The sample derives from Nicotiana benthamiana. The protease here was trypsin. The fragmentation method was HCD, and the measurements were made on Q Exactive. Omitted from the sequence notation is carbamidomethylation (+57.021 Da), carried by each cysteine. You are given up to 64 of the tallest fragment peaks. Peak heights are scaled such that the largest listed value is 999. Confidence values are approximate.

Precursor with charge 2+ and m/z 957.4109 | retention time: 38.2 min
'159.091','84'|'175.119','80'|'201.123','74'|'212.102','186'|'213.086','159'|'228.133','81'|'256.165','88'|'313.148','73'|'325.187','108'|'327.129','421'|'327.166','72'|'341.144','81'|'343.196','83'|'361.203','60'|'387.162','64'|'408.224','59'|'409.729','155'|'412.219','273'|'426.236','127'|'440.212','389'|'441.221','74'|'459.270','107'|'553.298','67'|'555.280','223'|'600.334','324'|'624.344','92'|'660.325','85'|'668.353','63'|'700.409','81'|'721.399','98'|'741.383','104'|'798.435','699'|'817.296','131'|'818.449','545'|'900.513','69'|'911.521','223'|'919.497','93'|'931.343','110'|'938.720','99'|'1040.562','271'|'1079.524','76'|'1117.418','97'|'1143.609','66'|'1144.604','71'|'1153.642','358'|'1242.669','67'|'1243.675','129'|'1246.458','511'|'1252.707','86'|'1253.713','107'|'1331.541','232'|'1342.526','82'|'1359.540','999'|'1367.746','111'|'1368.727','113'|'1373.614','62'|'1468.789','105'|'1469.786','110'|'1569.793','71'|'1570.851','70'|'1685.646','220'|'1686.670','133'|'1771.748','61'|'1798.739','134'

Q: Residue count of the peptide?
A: The peptide has 17 residues.

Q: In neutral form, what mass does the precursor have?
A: 1912.807 Da, the result of (m/z minus 1.00728) times 2.

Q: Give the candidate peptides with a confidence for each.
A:
1) RDDEGEDNWELPDGGLP | confident, 99%

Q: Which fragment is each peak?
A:
| m/z | ion |
|---|---|
| 159.09 | imm(W) |
| 228.13 | int. GGL |
| 325.19 | y4-18 |
| 327.13 | int. PDGG |
| 343.20 | y4 |
| 387.16 | b3 |
| 440.21 | y5-18 |
| 555.28 | y6 |
| 668.35 | y7 |
| 817.30 | b7 |
| 931.34 | b8 |
| 1079.52 | y10-18 |
| 1117.42 | b9 |
| 1246.46 | b10 |
| 1331.54 | a11 |
| 1342.53 | b11-17 |
| 1359.54 | b11 |
| 1685.65 | b15 |
| 1798.74 | b16 |

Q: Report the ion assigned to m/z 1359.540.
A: m/z 1359.540 is due to b11, that is, the first 11 residues (RDDEGEDNWEL), charge 1+.